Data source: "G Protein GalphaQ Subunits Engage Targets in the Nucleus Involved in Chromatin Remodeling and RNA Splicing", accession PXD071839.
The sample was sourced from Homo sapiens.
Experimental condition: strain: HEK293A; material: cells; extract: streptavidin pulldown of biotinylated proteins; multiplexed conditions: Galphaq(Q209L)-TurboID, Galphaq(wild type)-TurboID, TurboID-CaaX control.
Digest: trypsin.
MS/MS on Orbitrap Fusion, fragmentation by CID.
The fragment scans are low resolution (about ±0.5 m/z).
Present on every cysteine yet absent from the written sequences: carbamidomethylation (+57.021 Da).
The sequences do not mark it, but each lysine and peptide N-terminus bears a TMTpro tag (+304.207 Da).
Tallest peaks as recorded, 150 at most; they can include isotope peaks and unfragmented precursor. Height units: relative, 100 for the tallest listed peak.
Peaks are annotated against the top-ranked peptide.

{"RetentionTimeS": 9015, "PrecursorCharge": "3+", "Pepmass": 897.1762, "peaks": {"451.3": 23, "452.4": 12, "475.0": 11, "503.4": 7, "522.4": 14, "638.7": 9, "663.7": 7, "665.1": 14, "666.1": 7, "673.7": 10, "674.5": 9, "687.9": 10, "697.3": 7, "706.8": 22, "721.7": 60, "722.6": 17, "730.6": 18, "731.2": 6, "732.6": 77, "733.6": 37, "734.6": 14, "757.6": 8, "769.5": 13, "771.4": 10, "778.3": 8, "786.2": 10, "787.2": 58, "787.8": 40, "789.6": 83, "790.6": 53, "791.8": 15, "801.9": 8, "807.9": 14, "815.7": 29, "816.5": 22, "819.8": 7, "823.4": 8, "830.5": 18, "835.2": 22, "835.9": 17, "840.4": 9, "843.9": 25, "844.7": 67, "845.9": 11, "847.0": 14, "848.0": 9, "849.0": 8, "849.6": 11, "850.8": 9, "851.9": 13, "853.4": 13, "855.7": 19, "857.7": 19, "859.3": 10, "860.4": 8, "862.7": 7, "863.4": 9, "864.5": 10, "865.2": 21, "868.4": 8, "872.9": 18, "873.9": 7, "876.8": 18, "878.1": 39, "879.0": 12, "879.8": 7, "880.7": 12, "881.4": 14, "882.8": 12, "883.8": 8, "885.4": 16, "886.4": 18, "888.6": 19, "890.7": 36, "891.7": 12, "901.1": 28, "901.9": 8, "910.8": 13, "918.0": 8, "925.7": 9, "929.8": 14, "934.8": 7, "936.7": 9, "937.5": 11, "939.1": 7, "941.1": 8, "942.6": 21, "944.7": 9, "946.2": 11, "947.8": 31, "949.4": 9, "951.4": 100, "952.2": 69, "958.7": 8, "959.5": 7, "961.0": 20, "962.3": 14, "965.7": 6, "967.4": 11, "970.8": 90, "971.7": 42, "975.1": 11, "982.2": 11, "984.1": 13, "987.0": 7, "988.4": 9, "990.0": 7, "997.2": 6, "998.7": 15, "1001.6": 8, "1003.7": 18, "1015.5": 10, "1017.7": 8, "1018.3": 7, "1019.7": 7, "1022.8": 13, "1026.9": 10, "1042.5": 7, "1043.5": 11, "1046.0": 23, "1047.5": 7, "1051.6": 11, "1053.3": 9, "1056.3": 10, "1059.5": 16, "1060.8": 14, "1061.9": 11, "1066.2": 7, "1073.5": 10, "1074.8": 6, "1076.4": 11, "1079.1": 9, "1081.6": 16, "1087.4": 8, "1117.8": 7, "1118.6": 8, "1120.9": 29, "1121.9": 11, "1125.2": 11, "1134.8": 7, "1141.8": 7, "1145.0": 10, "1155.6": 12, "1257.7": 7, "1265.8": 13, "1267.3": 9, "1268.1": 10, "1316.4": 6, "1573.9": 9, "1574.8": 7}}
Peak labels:
451.3,y1
522.4,y2
721.7,b9-18^2+
730.6,b9^2+
732.6,y4
733.6,y4 isotope
787.2,b10^2+
789.6,y5
790.6,y5 isotope
843.9,b12^2+
890.7,y6
891.7,y6 isotope
951.4,b14^2+
962.3,y15^2+
970.8,b15-18^2+
1003.7,y7
1059.5,b6
1060.8,y8
1061.9,y8 isotope
1117.8,y9
Sequences that fit:
1. ISFDEYWTLIGGITGPIAK	0.99
Elemental formula: C115[13C]14H199N23[15N]4O34; Calculated mass: 2688.5024 Da; Explained intensity: 31%; Bonds covered: 11 of 18; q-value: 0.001; Protein match: Protein S100-A16 (S100A16, Q96FQ6); Position in protein: 74-92; Taxon: Homo sapiens; Precursor neutral mass: 2688.507 Da; Order not fixed by the main ion series: I1-D4, E5-Y6, W7-L9, P16-I17